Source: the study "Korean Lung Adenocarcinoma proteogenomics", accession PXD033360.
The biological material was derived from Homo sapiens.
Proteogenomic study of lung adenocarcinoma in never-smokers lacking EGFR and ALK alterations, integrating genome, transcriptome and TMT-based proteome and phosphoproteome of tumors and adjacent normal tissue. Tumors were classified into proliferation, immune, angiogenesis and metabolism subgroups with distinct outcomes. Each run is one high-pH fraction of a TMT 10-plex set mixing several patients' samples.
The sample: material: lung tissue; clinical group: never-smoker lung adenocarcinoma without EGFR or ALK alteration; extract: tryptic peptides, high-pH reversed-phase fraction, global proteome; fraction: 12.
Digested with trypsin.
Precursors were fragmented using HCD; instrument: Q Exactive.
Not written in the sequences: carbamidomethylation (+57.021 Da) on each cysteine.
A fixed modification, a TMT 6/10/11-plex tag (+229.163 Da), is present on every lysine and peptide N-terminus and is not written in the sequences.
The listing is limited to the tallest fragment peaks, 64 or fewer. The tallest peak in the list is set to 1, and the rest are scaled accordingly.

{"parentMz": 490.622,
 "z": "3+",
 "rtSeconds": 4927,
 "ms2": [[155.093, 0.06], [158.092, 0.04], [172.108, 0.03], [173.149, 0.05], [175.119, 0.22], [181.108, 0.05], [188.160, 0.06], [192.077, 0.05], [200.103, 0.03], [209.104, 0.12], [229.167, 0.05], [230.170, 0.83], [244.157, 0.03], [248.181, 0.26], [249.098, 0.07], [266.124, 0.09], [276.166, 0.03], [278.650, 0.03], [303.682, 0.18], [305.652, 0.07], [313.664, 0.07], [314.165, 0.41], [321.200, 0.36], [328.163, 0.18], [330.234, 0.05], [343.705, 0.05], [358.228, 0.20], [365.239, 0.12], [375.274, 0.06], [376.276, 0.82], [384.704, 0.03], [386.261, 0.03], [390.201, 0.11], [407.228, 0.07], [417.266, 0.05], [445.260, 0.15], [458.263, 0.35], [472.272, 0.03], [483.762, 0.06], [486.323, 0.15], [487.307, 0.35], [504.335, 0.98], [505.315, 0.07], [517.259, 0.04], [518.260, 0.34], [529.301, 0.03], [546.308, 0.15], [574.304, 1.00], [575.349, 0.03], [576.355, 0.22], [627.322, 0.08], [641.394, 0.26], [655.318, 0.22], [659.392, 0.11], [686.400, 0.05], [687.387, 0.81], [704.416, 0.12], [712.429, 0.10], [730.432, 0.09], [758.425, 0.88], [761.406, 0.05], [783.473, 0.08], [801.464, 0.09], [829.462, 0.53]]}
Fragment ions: 376.276 (y1 +K); 504.335 (y2 +Q); 641.394 (y3 +H); 321.200 (y3^2); 712.429 (y4 +A); 783.473 (y5 +A); 358.228 (b1 +Q); 445.260 (b2 +S); 574.304 (b3 +E); 687.387 (b4 +L); 758.425 (b5 +A); 829.462 (b6 +A); 483.762 (b7^2 +H); 486.323 (y2-H2O); 487.307 (y2-NH3); 244.157 (y2-NH3^2); 330.234 (a1); 417.266 (a2); 546.308 (a3); 659.392 (a4); 730.432 (a5); 801.464 (a6); 181.108 (AH-CO internal); 209.104 (AH internal); 266.124 (HQ internal); 230.170 (whole tag)
Candidate: QSELAAHQK, 99%
Modified residues: only the fixed ones
Formula: C58[13C]8H110N16[15N]2O19
Calculated mass: 1468.8404 Da
Bonds covered: 8 of 8
Organism: Homo sapiens
Precursor neutral mass: 1468.844 Da
Termini: one end was not made by the enzyme